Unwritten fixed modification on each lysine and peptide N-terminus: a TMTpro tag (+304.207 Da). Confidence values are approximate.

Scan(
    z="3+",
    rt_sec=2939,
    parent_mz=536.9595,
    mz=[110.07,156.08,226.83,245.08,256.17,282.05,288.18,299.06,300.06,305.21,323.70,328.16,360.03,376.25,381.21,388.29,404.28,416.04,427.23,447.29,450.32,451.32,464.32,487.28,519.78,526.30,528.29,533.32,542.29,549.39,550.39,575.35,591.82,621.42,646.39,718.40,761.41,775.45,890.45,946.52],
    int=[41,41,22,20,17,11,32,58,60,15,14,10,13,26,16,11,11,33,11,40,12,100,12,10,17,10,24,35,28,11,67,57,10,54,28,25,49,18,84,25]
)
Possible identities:
  VELENGHVVTAH 0.99
Mods: only the fixed ones
Chemical formula: C64[13C]7H114N18[15N]2O22
Monoisotopic mass: 1607.8592 Da
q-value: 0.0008
Observed mass: 1607.857 Da
Termini: one end was not made by the enzyme
Assignments: immonium H = 110.07 | y1 = 156.08 | intact tag = 305.21 | y3 = 328.16 | b1 = 404.28 | y4 = 427.23 | y5 = 526.30 | b2 = 533.32 | b7++ = 542.29 | b8++ = 591.82 | b4 = 775.45 | b6 = 946.52

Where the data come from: Proteins were digested with trypsin. What were the spectra measured on? Orbitrap Fusion Lumos.